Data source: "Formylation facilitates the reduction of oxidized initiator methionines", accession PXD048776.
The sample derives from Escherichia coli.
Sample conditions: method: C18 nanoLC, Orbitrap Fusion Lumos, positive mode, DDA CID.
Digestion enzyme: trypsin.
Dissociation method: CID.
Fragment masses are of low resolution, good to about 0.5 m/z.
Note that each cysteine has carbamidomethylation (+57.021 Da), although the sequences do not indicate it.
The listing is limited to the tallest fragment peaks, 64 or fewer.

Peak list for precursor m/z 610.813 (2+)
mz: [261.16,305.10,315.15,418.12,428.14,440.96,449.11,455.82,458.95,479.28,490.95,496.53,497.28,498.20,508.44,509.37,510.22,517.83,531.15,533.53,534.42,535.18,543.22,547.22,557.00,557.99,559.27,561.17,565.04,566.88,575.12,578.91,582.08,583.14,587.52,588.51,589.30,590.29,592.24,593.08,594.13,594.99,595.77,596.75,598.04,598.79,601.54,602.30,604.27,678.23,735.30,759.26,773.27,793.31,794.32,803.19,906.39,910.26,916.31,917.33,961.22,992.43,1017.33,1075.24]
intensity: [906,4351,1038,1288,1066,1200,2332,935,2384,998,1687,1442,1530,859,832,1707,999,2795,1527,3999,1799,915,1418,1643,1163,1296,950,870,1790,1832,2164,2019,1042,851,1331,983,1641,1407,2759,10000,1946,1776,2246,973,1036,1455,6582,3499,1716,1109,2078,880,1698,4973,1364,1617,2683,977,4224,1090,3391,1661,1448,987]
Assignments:
mz,ion
305.10,y(3) +TGK
418.12,y(4) +I
531.15,y(5) +L
678.23,y(6) +M[Oxidation]
793.31,y(7) +D
906.39,y(8) +I
517.83,y(9)++ +Q
315.15,b(3) +ADQ
428.14,b(4) +I
543.22,b(5) +D
803.19,b(7) +M[Oxidation]L
916.31,b(8) +I
1017.33,b(9) +T
601.54,precursor-H2O++
794.32,y(7) iso1
917.33,b(8) iso1
Top candidate: ADQIDM[Oxidation]LITGK - confident, 99%
Modified residues: oxidation on M6; Backbone bonds with an ion: 8 of 10; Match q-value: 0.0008; Protein: HTH-type transcriptional regulator UlaR (ulaR, P0A9W2); Species: Escherichia coli